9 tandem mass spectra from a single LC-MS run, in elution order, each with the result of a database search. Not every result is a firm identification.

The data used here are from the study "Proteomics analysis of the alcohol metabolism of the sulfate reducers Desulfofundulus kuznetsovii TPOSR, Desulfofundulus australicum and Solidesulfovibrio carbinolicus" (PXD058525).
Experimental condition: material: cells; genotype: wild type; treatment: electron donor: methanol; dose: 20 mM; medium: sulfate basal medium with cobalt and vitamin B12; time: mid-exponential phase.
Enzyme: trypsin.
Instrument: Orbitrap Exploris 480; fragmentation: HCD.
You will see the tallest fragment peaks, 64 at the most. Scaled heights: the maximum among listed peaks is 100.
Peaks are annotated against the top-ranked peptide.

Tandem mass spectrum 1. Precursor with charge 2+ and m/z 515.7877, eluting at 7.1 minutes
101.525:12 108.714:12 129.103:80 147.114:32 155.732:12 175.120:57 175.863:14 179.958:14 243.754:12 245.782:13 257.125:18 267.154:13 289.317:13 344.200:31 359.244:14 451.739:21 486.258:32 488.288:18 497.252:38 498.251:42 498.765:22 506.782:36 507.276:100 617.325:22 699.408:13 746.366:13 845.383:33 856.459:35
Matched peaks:
| m/z | ion |
|---|---|
| 175.120 | y1 +R |
| 359.244 | y3 +AL |
| 488.288 | y4 +E |
| 617.325 | y5 +E |
| 746.366 | y6 +E |
| 451.739 | y7^2+ +R |
| 856.459 | b7 |
| 506.782 | precursor-H2O^2+ |
| 507.276 | precursor-NH3^2+ |
Interpretation: KREEEALR [90%] / RKEEAELR [5%]

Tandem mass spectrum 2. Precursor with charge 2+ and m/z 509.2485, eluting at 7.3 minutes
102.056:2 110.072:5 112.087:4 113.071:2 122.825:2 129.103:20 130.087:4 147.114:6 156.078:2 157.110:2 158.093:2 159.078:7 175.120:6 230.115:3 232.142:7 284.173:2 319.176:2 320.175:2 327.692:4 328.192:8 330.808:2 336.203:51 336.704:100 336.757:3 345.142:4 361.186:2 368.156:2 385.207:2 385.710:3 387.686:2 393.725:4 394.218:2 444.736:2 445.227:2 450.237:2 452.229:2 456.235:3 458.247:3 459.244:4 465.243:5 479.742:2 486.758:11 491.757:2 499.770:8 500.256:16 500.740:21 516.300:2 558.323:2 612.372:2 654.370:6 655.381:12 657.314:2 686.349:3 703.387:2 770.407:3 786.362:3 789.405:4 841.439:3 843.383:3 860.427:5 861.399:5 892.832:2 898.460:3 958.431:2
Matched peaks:
| m/z | ion |
|---|---|
| 175.120 | y1 +R |
| 232.142 | y2 +G |
| 361.186 | y3 +E |
| 387.686 | y6^2+ +HFE |
| 861.399 | y7 +S |
| 657.314 | b5 |
| 786.362 | b6 +E |
| 843.383 | b7 +G |
| 157.110 | y1-H2O |
| 158.093 | y1-NH3 |
| 500.256 | precursor-H2O^2+ |
| 500.740 | precursor-NH3^2+ |
| 102.056 | imm. E |
| 110.072 | imm. H |
| 112.087 | imm. R-NH3 |
Interpretation: RSHFEEGR [75%]

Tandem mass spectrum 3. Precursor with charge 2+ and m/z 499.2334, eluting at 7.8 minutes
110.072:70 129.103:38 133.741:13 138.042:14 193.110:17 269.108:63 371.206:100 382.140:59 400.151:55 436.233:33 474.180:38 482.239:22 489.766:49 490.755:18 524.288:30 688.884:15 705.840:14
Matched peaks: no ion series assigned
Interpretation: none found

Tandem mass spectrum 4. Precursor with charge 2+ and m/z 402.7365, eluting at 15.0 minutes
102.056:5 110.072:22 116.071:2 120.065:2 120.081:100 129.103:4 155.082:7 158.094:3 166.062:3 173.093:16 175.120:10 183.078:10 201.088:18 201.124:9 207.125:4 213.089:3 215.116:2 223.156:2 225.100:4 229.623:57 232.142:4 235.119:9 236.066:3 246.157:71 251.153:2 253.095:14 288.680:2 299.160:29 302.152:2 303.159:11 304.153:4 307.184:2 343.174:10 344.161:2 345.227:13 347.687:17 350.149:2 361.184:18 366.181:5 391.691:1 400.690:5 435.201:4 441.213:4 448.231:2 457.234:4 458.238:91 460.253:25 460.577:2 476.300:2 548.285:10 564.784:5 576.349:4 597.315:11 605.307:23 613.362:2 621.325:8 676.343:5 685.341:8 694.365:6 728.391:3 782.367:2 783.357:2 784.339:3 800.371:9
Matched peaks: no ion series assigned
Interpretation: not identified

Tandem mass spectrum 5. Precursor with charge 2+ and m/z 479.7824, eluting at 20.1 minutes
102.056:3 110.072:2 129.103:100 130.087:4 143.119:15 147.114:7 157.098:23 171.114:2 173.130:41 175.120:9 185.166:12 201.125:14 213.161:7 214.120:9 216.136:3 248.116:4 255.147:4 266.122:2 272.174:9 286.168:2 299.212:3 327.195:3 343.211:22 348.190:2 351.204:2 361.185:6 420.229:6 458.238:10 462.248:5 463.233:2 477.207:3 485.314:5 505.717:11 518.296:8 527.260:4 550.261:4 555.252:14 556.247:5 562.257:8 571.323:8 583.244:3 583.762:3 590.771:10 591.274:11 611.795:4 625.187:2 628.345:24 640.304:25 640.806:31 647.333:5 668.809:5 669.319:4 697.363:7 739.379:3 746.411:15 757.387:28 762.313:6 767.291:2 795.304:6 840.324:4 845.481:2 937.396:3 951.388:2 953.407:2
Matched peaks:
| m/z | ion |
|---|---|
| 147.114 | y1 +K |
| 348.190 | y3 +SN |
| 518.296 | y5 +GL |
| 647.333 | y6 +E |
| 746.411 | y7 +V |
| 845.481 | y8 +V |
| 213.161 | b2 +LV |
| 129.103 | y1-H2O |
| 130.087 | y1-NH3 |
| 185.166 | a2 |
| 102.056 | imm. E |
Interpretation: LVVEGLSNK [90%]
Probable second peptide in the scan: SLEGPLGER [z=2] - y1 175.120, b2 201.125, y3 361.185, y5 571.323, y6 628.345, y7 757.387

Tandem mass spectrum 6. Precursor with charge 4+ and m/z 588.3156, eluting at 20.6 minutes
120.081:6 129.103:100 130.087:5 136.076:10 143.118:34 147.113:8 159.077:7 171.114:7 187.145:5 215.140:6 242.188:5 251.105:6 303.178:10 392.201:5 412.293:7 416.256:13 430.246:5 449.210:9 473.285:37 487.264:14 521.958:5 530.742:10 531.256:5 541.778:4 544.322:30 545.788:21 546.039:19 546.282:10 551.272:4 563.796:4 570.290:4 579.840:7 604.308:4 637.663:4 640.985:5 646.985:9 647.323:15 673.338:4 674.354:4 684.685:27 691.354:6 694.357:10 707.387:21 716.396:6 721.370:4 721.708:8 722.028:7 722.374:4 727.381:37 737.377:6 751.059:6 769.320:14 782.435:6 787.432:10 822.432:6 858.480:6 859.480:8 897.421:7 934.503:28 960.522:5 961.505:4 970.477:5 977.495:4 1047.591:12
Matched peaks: no ion series assigned
Interpretation: unknown

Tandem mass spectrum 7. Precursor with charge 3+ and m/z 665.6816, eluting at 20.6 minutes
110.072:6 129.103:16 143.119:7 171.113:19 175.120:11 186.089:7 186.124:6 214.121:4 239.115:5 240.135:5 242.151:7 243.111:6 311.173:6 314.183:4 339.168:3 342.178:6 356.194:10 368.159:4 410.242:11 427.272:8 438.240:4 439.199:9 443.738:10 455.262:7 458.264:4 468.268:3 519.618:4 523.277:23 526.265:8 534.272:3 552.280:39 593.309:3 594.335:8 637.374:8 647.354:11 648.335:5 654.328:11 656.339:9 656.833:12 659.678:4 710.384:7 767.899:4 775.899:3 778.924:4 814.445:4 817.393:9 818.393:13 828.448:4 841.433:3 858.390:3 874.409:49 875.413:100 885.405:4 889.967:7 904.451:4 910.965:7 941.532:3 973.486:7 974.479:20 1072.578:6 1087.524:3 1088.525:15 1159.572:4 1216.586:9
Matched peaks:
| m/z | ion |
|---|---|
| 175.120 | y1 +R |
| 468.268 | y4 +GVH |
| 443.738 | y7^2+ +FRD |
| 171.113 | b2 +GI |
| 242.151 | b3 +A |
| 910.965 | b17^2+ |
| 775.899 | y13-NH3^2+ |
| 904.451 | y16-NH3^2+ |
| 143.119 | a2 |
| 659.678 | precursor-H2O^3+ |
| 110.072 | imm. H |
Interpretation: GIAADPARVEEFRDGVHR [55%]
Probable second peptide in the scan: LGANVGYQSYTR [z=2] - b4 356.194, b5 455.262, y4 526.265, y5 654.328, y7 874.409, y9 1087.524

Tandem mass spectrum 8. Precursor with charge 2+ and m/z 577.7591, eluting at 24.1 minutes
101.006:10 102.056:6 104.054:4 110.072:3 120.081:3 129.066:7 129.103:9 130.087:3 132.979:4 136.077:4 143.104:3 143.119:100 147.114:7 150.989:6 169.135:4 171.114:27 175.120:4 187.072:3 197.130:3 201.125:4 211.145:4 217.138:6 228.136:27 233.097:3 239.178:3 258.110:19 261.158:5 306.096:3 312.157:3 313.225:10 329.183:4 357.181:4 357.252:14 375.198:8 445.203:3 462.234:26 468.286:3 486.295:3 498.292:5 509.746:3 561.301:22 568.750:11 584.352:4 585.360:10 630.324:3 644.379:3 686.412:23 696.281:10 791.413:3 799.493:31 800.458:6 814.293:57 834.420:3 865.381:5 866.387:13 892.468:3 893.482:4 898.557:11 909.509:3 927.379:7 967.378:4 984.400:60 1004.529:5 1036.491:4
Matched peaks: no ion series assigned
Interpretation: no peptide assigned
A peptide near this m/z would explain some peaks: AGEVITVEPIK [z=2] - b2 129.066, y1 147.114, b3 258.110, y3 357.252, y4 486.295, y5 585.360, y6 686.412, y7 799.493, y8 898.557

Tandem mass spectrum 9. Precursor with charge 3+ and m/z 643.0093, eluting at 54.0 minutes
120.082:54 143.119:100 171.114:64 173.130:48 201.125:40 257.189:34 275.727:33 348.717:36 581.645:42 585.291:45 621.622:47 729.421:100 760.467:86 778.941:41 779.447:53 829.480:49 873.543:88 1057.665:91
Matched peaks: no ion series assigned
Interpretation: not identified